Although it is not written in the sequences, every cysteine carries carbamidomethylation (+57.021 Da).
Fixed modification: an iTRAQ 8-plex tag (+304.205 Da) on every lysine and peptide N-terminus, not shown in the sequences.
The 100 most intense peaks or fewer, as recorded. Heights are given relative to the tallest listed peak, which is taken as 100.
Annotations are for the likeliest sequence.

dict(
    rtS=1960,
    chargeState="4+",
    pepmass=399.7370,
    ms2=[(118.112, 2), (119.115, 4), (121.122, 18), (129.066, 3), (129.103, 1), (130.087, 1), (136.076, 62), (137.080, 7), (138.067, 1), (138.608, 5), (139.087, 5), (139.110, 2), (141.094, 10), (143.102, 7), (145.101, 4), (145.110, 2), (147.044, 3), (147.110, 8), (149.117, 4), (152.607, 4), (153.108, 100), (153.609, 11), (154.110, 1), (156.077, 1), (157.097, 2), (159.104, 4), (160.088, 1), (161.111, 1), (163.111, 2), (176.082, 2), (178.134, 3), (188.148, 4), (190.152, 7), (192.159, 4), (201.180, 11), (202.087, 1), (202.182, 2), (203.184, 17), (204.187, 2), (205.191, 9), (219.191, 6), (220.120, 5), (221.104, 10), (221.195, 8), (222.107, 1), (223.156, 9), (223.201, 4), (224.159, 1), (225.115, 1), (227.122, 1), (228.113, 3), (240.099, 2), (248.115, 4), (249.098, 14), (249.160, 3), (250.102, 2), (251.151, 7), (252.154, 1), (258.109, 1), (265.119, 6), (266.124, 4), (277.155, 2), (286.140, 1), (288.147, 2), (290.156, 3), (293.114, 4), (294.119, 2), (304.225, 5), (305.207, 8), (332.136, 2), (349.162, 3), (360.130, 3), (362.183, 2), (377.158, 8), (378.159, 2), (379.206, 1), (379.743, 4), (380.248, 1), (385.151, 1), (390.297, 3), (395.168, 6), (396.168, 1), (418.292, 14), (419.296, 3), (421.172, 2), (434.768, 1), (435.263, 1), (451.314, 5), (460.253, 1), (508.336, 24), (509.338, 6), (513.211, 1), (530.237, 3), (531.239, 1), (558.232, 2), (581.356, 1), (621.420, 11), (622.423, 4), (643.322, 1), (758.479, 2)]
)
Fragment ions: 451.314: y1 +K, 508.336: y2 +G, 621.420: y3 +L, 758.479: y4 +H, 379.743: y4 2+, 418.292: b1 +L, 581.356: b2 +Y, 435.263: y5-NH3 2+, 390.297: a1, 379.206: QHL internal, 395.168: EQH internal, 421.172: YEQ internal, 136.076: Y immonium, 118.112: tag reporter, 119.115: tag reporter, 121.122: tag reporter, 137.080: Y immonium isotope, 380.248: y4 2+ isotope, 396.168: EQH internal isotope, 419.296: b1 isotope, 509.338: y2 isotope, 622.423: y3 isotope
Best match: LYEQHLGK [0.99]
Elemental formula: C59[13C]14H118N18[15N]2O19
Theoretical neutral mass: 1594.9293 Da
Error: -6.5 ppm
Cleavages seen: 6 of 7
Residues whose order the peaks leave open: E3-Q4

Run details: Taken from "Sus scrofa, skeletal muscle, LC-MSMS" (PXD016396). Species of origin: Sus scrofa domesticus. Muscle lysed in SDS/urea buffer with PMSF, reduced with TCEP, alkylated with iodoacetamide, trypsin digested, iTRAQ 8-plex labelled, pooled and fractionated; nano-LC-MS/MS on an Orbitrap instrument. Sample conditions: run type: fraction series; strain: Duroc x Landrace x Large White crossbred; material: longissimus dorsi skeletal muscle; multiplexed diets: control (1.31% lysine), lysine deficiency (0.83% lysine), lysine rescue, pooled reference; fraction: 14. Protein digestion was performed with trypsin. The mass spectrometer used was Orbitrap Fusion, with HCD as the fragmentation method.